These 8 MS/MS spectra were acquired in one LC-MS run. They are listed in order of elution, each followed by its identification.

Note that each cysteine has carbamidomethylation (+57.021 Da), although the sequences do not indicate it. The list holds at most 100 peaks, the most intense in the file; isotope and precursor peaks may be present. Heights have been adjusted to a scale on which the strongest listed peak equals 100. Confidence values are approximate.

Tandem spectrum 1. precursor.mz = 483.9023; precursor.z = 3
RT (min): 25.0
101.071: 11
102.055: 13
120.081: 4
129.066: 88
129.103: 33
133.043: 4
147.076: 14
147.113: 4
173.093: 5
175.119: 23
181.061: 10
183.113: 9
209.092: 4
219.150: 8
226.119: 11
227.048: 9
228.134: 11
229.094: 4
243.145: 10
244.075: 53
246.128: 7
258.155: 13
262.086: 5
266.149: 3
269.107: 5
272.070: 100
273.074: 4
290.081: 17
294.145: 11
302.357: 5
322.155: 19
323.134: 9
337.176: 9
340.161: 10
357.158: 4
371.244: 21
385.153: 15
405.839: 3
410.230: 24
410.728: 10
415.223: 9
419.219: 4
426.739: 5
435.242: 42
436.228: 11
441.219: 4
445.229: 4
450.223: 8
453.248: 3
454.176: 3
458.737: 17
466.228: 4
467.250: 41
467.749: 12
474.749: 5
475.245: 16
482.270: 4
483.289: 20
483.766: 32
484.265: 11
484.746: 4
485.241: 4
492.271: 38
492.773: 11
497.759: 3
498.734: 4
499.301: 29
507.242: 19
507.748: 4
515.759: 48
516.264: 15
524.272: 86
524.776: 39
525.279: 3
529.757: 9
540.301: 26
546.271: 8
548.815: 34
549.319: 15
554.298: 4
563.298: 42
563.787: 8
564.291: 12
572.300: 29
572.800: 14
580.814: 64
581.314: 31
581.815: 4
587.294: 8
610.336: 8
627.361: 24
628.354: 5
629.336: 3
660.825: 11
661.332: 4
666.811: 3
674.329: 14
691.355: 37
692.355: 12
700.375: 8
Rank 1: ECLNNKQQLM[Oxidation]R
Probability: 0.99
Chemical formula: C57H100N20O20S2; Precursor error: -0.9 ppm; Taxon: Homo sapiens; Neutral mass: 1448.685 Da
Explained peaks: y(1) (175.119) | y(2) (322.155) | y(3) (435.242) | y(4) (563.298) | y(5) (691.355) | y(6)(2+) (410.230) | y(7)(2+) (467.250) | y(8)(2+) (524.272) | y(9)(2+) (580.814) | y(10)(2+) (660.825) | b(2) (290.081) | y(2)-64 (258.155) | y(3)-64 (371.244) | y(4)-64 (499.301) | y(4)-17 (546.271) | y(5)-64 (627.361) | y(5)-17 (674.329) | y(7)-17(2+) (458.737) | y(8)-64(2+) (492.271) | y(8)-17(2+) (515.759) | y(9)-64(2+) (548.815) | y(9)-17(2+) (572.300) | b(2)-18 (272.070) | b(3)-18 (385.153) | a(1) (102.055) | a(2) (262.086) | int(LN) (228.134) | int(NN) (229.094) | int(NK) (243.145) | imm Q (101.071) | imm C(cam) (133.043) | b(2)-18 13C (273.074) | y(6)(2+) 13C (410.728) | y(7)(2+) 13C (467.749) | y(8)-64(2+) 13C (492.773) | y(8)-17(2+) 13C (516.264) | y(8)(2+) 13C (524.776) | y(8)(2+) 13C2 (525.279) | y(9)-64(2+) 13C (549.319) | y(9)-17(2+) 13C (572.800) | y(9)(2+) 13C (581.314) | y(9)(2+) 13C2 (581.815) | y(10)(2+) 13C (661.332) | y(5) 13C (692.355)

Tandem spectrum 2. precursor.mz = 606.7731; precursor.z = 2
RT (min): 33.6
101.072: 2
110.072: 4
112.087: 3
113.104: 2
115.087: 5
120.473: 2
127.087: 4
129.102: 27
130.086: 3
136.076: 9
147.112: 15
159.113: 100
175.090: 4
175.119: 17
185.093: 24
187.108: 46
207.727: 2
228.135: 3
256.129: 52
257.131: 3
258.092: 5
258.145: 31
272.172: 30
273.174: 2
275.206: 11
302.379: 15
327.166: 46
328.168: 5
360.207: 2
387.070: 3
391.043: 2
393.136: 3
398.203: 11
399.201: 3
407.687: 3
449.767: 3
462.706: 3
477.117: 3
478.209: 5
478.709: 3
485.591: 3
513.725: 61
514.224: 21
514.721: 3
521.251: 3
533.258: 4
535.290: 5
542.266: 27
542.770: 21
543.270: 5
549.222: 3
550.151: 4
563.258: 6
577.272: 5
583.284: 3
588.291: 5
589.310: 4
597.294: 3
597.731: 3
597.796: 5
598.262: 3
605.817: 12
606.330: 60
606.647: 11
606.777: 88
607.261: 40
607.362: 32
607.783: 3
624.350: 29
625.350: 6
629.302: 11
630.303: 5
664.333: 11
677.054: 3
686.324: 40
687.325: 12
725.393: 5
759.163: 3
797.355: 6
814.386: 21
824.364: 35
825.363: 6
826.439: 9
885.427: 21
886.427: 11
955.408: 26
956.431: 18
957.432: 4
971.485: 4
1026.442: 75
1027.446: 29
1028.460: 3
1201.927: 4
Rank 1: SVAMCEMEKK
Probability: 0.99
Chemical formula: C48H85N13O17S3; Precursor error: -2.6 ppm; Taxon: Homo sapiens; Neutral mass: 1211.532 Da
Explained peaks: y(1) (147.112) | y(2) (275.206) | y(4) (535.290) | y(5) (664.333) | y(6) (824.364) | y(7) (955.408) | y(7)(2+) (478.209) | y(8) (1026.442) | y(8)(2+) (513.725) | y(9)(2+) (563.258) | b(2) (187.108) | b(3) (258.145) | b(5) (549.222) | y(1)-18 (129.102) | y(1)-17 (130.086) | a(2) (159.113) | precursor-17(2+) (598.262) | precursor(2+) (606.777) | y(7)(2+) 13C (478.709) | y(8)(2+) 13C (514.224) | y(8)(2+) 13C2 (514.721) | y(6) 13C (825.363) | y(8) 13C (1027.446)

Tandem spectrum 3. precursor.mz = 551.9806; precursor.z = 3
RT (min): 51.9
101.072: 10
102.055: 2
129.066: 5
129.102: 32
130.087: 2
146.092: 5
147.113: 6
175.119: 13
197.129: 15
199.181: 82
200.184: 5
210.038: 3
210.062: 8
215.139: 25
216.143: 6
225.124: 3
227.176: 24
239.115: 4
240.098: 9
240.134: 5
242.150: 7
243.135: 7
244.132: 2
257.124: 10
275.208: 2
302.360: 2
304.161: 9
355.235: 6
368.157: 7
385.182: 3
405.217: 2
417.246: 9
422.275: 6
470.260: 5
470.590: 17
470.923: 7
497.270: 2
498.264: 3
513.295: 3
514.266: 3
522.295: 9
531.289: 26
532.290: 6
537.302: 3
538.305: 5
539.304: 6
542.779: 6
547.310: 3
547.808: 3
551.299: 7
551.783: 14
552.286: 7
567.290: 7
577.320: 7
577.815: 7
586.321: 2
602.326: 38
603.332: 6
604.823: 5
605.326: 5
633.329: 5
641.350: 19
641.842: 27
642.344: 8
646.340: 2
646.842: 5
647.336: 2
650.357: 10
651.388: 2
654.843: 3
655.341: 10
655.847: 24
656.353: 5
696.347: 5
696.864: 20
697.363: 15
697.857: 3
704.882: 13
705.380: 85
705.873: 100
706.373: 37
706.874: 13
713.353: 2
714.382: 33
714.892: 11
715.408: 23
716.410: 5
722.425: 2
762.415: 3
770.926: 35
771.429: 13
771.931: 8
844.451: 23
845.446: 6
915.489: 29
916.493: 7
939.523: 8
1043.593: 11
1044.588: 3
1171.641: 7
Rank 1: IIQQQKAELANIER
Probability: 0.99
Chemical formula: C71H124N22O23; Precursor error: -0.6 ppm; Taxon: Homo sapiens; Neutral mass: 1652.920 Da
Explained peaks: y(1) (175.119) | y(2) (304.161) | y(3) (417.246) | y(4) (531.289) | y(5) (602.326) | y(6) (715.408) | y(7) (844.451) | y(8) (915.489) | y(9) (1043.593) | y(9)(2+) (522.295) | y(10) (1171.641) | y(10)(2+) (586.321) | y(11)(2+) (650.357) | y(12)(2+) (714.382) | y(13)(2+) (770.926) | b(2) (227.176) | b(3) (355.235) | b(8) (939.523) | b(8)(2+) (470.260) | y(4)-17 (514.266) | y(9)-18(2+) (513.295) | y(10)-18(2+) (577.320) | y(10)-17(2+) (577.815) | y(11)-18(2+) (641.350) | y(11)-17(2+) (641.842) | y(12)-18(2+) (705.380) | y(12)-17(2+) (705.873) | y(13)-17(2+) (762.415) | b(6)-17 (722.425) | a(2) (199.181) | int(EL-28) (215.139) | int(EL-18) (225.124) | int(IQ) (242.150) | int(EL) (243.135) | int(QQ) (257.124) | int(QQQ) (385.182) | int(IQQQ) (498.264) | imm Q (101.072) | imm E (102.055) | a(2) 13C (200.184) | int(EL-28) 13C (216.143) | y(4) 13C (532.290) | y(5) 13C (603.332) | y(11)-17(2+) 13C (642.344) | y(12)-17(2+) 13C (706.373) | y(12)-17(2+) 13C2 (706.874) | y(6) 13C (716.410) | y(13)(2+) 13C (771.429) | y(13)(2+) 13C2 (771.931) | y(8) 13C (916.493) | y(9) 13C (1044.588)

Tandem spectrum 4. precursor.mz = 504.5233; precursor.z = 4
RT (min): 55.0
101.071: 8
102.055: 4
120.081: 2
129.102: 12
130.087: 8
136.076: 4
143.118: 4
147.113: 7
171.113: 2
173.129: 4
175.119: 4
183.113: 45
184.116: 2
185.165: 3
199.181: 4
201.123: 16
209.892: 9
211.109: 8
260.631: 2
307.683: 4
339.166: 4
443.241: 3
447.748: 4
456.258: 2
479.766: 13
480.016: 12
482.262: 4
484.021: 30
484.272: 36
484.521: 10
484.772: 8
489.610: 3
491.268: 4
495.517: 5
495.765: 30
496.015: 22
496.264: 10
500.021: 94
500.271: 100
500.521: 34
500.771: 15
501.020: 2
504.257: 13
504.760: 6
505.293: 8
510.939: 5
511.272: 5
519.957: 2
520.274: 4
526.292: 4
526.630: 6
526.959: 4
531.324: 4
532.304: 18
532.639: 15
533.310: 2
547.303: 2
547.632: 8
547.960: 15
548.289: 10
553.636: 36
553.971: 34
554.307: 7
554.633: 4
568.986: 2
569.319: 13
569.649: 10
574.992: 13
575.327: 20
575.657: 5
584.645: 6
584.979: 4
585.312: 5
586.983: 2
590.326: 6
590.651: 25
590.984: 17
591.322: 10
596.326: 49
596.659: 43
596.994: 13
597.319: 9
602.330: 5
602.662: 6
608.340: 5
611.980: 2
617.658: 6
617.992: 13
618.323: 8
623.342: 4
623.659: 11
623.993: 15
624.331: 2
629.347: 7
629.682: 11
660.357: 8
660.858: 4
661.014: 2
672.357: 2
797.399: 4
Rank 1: EVQTLRDRLPEM[Oxidation]LRDK
Probability: 0.99
Chemical formula: C84H147N27O28S; Precursor error: +0.6 ppm; Taxon: Homo sapiens; Neutral mass: 2014.064 Da
Explained peaks: y(1) (147.113) | y(4) (531.324) | y(11)(3+) (482.262) | y(12)(3+) (519.957) | y(13)(3+) (553.636) | y(14)(3+) (596.326) | y(15)(3+) (629.347) | b(15)(3+) (623.659) | y(1)-18 (129.102) | y(1)-17 (130.087) | b(2)-18 (211.109) | b(3)-18 (339.166) | b(9)-18(2+) (547.303) | a(1) (102.055) | a(2) (201.123) | precursor-18(4+) (500.021) | precursor-17(4+) (500.271) | precursor(3+) (672.357) | imm Q (101.071) | precursor-17(4+) 13C (500.521) | precursor-17(4+) 13C2 (500.771) | precursor-17(4+) 13C3 (501.020) | y(13)(3+) 13C (553.971) | y(13)(3+) 13C2 (554.307) | y(14)(3+) 13C (596.659) | y(14)(3+) 13C2 (596.994) | b(15)(3+) 13C (623.993) | b(15)(3+) 13C2 (624.331) | y(15)(3+) 13C (629.682)

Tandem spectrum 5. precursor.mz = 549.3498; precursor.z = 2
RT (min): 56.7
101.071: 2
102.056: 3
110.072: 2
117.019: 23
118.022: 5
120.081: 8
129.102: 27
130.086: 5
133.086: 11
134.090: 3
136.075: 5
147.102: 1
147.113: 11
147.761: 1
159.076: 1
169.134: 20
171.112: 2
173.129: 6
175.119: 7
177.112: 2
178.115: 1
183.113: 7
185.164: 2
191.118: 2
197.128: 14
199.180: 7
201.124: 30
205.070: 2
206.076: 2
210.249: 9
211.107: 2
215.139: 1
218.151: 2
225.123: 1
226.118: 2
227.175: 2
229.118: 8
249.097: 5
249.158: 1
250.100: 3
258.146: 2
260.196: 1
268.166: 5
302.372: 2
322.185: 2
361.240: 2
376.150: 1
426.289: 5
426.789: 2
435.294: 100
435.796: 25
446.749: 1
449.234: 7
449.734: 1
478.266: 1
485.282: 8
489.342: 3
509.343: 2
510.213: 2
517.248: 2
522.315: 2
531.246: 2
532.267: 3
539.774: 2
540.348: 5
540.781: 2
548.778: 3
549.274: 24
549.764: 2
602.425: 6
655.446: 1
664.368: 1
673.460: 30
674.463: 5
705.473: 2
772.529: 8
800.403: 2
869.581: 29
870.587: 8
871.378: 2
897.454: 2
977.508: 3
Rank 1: EVPVAIKTLK
Probability: 0.99
Chemical formula: C51H92N12O14; Precursor error: -0.5 ppm; Taxon: Homo sapiens; Neutral mass: 1096.685 Da
Explained peaks: y(1) (147.113) | y(2) (260.196) | y(3) (361.240) | y(4) (489.342) | y(5) (602.425) | y(6) (673.460) | y(7) (772.529) | y(8) (869.581) | y(8)(2+) (435.294) | b(2) (229.118) | y(1)-18 (129.102) | y(1)-17 (130.086) | y(6)-18 (655.446) | y(8)-18(2+) (426.289) | b(2)-18 (211.107) | b(5)-18 (478.266) | a(1) (102.056) | a(2) (201.124) | precursor-18(2+) (540.348) | int(VP-28) (169.134) | int(VA) (171.112) | int(VP) (197.128) | int(TL) (215.139) | int(PVA) (268.166) | int(PVAIK) (509.343) | y(8)-18(2+) 13C (426.789) | y(8)(2+) 13C (435.796) | y(6) 13C (674.463) | y(8) 13C (870.587)

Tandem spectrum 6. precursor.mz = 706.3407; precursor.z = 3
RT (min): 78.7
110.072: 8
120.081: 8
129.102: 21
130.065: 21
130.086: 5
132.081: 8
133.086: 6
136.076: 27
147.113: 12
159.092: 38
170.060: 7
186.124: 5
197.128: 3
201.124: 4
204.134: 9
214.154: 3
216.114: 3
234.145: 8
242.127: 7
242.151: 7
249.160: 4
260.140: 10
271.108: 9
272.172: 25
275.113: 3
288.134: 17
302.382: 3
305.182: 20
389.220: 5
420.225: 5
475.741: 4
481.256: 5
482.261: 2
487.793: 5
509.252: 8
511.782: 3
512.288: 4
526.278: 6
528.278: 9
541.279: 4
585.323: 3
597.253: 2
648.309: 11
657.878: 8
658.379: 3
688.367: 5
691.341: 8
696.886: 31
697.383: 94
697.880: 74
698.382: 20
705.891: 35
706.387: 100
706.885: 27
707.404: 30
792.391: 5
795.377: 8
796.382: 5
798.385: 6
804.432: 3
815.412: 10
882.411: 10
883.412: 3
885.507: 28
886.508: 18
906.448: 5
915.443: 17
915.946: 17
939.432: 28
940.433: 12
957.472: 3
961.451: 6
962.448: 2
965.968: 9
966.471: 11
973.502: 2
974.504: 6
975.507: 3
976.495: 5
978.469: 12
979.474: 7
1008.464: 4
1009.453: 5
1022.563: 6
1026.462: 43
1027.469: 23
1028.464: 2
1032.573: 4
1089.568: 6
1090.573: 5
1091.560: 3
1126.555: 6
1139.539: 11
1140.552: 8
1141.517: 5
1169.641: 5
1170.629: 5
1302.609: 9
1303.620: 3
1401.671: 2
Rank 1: WTGGGKEVYLSGSFNNWSK
Probability: 0.99
Chemical formula: C97H137N25O29; Precursor error: -0.5 ppm; Taxon: Homo sapiens; Neutral mass: 2116.000 Da
Explained peaks: y(1) (147.113) | y(2) (234.145) | y(3) (420.225) | y(5) (648.309) | y(6) (795.377) | y(7) (882.411) | y(8) (939.432) | y(9) (1026.462) | y(10) (1139.539) | y(11) (1302.609) | y(12) (1401.671) | y(17)(2+) (915.443) | y(18)(2+) (965.968) | b(2) (288.134) | b(8) (815.412) | b(9) (978.469) | b(10) (1091.560) | y(1)-18 (129.102) | y(1)-17 (130.086) | y(9)-18 (1008.464) | y(17)-18(2+) (906.448) | b(8)-17 (798.385) | b(9)-17 (961.451) | a(2) (260.140) | int(GK) (186.124) | int(LS) (201.124) | imm F (120.081) | imm Y (136.076) | imm W (159.092) | y(6) 13C (796.382) | y(7) 13C (883.412) | y(17)(2+) 13C (915.946) | y(8) 13C (940.433) | b(9)-17 13C (962.448) | y(18)(2+) 13C (966.471) | b(9) 13C (979.474) | y(9) 13C (1027.469) | y(9) 13C2 (1028.464) | y(11) 13C (1303.620)

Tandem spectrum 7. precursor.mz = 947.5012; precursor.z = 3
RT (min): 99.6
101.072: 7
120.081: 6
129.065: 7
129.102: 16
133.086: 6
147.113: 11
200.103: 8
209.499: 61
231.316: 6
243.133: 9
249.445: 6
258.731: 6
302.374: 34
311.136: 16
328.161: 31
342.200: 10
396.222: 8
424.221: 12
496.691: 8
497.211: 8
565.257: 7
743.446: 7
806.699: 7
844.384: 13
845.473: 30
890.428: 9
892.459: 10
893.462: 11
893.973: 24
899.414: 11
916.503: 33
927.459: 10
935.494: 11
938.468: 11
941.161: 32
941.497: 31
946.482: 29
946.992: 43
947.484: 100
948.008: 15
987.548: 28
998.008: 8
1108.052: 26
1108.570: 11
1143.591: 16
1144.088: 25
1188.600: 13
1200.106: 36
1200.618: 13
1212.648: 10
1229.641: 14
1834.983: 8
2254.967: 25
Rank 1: QAQILASEAEKAEQINQAAGEASAVLAK at M+1
Probability: 0.90
Chemical formula: C120H203N35O44; Taxon: Homo sapiens; Neutral mass: 2839.482 Da (M+1 peak)
Explained peaks: y(1) (147.113) | y(9) (845.473) | y(10) (916.503) | y(11) (987.548) | y(13) (1229.641) | y(22)(2+) (1108.052) | y(23)(2+) (1143.591) | y(24)(2+) (1200.106) | b(2) (200.103) | b(3) (328.161) | b(19)(2+) (998.008) | y(1)-18 (129.102) | b(3)-17 (311.136) | b(4)-17 (424.221) | a(1) (101.072) | precursor-18(3+) (941.161) | int(AG) (129.065) | precursor-18(3+) 13C (941.497) | y(23)(2+) 13C (1144.088) | y(24)(2+) 13C (1200.618)

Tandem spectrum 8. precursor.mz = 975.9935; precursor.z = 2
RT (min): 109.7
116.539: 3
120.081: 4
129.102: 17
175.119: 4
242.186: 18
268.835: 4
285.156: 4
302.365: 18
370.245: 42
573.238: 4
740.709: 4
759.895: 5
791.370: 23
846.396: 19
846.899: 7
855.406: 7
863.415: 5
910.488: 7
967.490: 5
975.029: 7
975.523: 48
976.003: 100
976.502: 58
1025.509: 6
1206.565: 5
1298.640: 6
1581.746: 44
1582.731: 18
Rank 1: LKQPADCLDGLYALMSR
Probability: 0.90
Chemical formula: C84H139N23O26S2; Precursor error: +1.1 ppm; Taxon: Homo sapiens; Neutral mass: 1949.972 Da
Explained peaks: y(1) (175.119) | y(8) (910.488) | y(9) (1025.509) | y(11) (1298.640) | y(14) (1581.746) | y(14)(2+) (791.370) | y(15)(2+) (855.406) | b(2) (242.186) | b(3) (370.245) | y(15)-18(2+) (846.396) | precursor-17(2+) (967.490) | y(15)-18(2+) 13C (846.899)

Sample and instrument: Organism(s): Homo sapiens. The sample: material: cultured breast cancer cells. Protease used: trypsin. Fragmentation method: HCD.